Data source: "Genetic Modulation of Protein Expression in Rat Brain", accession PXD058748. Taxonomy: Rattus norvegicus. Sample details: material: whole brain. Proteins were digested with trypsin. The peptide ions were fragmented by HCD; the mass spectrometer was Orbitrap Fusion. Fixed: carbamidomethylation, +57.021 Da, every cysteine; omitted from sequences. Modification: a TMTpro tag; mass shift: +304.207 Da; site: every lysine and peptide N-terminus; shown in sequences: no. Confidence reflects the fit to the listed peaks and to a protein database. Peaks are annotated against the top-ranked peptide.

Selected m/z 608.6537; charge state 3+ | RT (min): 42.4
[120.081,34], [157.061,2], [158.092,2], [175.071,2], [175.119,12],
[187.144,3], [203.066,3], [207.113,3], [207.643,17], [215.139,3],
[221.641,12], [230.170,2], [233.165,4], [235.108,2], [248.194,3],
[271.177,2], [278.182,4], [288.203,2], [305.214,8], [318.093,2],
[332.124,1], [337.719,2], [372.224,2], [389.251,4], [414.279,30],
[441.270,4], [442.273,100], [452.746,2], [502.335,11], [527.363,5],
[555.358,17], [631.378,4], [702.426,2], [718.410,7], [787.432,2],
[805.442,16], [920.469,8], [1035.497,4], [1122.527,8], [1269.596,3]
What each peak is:
ion	m/z
y(1) +R	175.119
y(2) +I	288.203
y(3) +T	389.251
y(4) +L	502.335
y(5) +E	631.378
y(6) +S	718.410
y(7) +S	805.442
y(8) +D	920.469
y(9) +D	1035.497
y(10) +S	1122.527
y(11) +F	1269.596
b(1) +H	442.273
b(1)²⁺	221.641
b(2) +I	555.358
b(2)²⁺	278.182
b(3) +F	702.426
b(5)²⁺ +SD	452.746
y(1)-NH3	158.092
y(2)-NH3	271.177
y(3)-NH3	372.224
y(7)-H2O	787.432
a(1)	414.279
a(2)	527.363
int(SS-H2O)	157.061
int(SS)	175.071
int(LT-CO)	187.144
int(SD)	203.066
int(FS-CO)	207.113
int(LT)	215.139
int(FS)	235.108
int(SDD)	318.093
imm(F)	120.081
cleaved tag	305.214
Call: HIFSDDSSELTIR
Estimated confidence: 99%
Modified residues: only the fixed ones | Molecular formula: C73[13C]7H127N19[15N]2O27 | Monoisotopic mass: 1822.9386 Da | Matched intensity: 91% | Bond coverage: 12 of 12 | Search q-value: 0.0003 | Protein: Neural cell adhesion molecule 1 (Ncam1, P13596) | Position in protein: 264-276 | Taxon: Rattus norvegicus | Order not fixed by the main ion series: none